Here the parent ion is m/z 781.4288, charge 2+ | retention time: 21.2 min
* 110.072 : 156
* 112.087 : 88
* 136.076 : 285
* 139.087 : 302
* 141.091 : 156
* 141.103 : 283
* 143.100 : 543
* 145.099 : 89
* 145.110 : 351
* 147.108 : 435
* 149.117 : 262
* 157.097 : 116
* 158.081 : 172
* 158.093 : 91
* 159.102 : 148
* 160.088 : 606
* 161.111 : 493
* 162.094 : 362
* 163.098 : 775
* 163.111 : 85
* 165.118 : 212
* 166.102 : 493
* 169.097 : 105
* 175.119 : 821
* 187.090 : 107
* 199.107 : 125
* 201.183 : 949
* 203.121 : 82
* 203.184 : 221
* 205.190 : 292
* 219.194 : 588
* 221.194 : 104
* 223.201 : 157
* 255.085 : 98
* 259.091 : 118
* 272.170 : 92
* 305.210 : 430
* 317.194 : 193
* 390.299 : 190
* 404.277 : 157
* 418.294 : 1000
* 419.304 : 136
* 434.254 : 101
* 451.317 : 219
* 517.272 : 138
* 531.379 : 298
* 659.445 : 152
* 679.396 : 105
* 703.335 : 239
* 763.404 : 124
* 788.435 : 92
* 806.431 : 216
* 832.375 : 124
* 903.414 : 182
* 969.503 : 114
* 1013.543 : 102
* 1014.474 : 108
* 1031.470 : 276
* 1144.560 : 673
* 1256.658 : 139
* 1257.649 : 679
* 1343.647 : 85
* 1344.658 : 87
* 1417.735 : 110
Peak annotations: b1 (418.294) | y1 (175.119) | y11 (1144.560) | cleaved tag (305.210) | b2 (531.379) | y10 (1031.470) | y7 (703.335) | y3 (317.194) | a1 (390.299) | y9 (903.414) | b3 (659.445) | y5 (517.272) | y8 (832.375) | y1-NH3 (158.093) | immonium R-NH3 (112.087)
Sequence: [+304.2054]-IIQAEGEAEAAR
Estimated probability: 0.99
Modifications: an iTRAQ 8-plex tag on the N-terminus; Calculated mass: 1560.8414 Da; Precursor mass error: +1.0 ppm; Bond coverage: 8 of 11; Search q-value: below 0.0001; Residues whose order the peaks leave open: G6-E7, A8-E9

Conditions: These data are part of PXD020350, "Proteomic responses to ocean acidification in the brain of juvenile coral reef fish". Biological source: Acanthochromis polyacanthus. Conditions of this sample: material: whole brain; time: juvenile, 5 weeks old; extract: protein, tryptic peptides, SCX fractionated; mixed channels: control and elevated CO2 (short-term, long-term, inter-generational) for sensitive and tolerant parental phenotypes. For digestion, trypsin was used. Instrument used: Q Exactive HF.